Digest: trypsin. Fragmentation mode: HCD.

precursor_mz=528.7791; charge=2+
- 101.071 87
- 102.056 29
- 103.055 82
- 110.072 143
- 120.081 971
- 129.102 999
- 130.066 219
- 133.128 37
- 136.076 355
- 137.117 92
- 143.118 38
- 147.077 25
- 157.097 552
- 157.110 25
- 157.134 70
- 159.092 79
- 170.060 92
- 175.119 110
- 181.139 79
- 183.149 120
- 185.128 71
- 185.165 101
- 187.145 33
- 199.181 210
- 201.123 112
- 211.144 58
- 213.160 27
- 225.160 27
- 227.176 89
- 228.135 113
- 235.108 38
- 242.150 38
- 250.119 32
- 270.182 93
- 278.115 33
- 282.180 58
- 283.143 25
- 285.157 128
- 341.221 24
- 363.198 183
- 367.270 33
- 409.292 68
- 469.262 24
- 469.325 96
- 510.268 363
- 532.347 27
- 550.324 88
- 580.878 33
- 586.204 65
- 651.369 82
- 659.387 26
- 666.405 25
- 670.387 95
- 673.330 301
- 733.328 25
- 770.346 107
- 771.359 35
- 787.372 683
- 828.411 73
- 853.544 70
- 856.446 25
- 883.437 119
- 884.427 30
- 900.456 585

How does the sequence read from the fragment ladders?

From precursor m/z 528.7791 and charge 2+, the neutral mass comes to 1055.544 Da.

y ions, from the C-terminus, starting at water plus a proton (19.018):
y1 175.119: +156.101 = R
y3 363.198: +188.079 = a gap consistent with G + M, or S + T
y4 510.268: +147.070 = F
y5 673.330: +163.062 = Y
y6 787.372: +114.042 = N
y7 900.456: +113.084 = L/I
Delta mass, final y ion to intact peptide (MH+): 156.09 = a gap consistent with R, or G + V

b series read N-terminus first; origin at a proton (1.007):
b 157.097: +156.090 = a gap consistent with R, or G + V
b 270.182: +113.085 = L/I

So far the sequence reads [156.090]LNYF[188.079]R, with masses in place of the unread parts. Read L as L or I.

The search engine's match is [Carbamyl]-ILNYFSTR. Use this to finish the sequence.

[Carbamyl]-I weighs 156.090, for the gap of 156.090.
ST weighs 188.080, for the gap of 188.079.
Whole peptide: calculated 1055.540 Da, measured 1055.544.

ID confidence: 99%
Assignments:
ion	m/z
y(1)	175.119
y(3)	363.198
y(4)	510.268
y(5)	673.330
y(6)	787.372
y(7)	900.456
b(1)	157.097
b(2)	270.182
y(1)-H2O	157.110
y(6)-NH3	770.346
y(7)-NH3	883.437
a(1)	129.102
LN internal	228.135
FS internal	235.108
NY-CO internal	250.119
NY internal	278.115
immonium F	120.081
immonium Y	136.076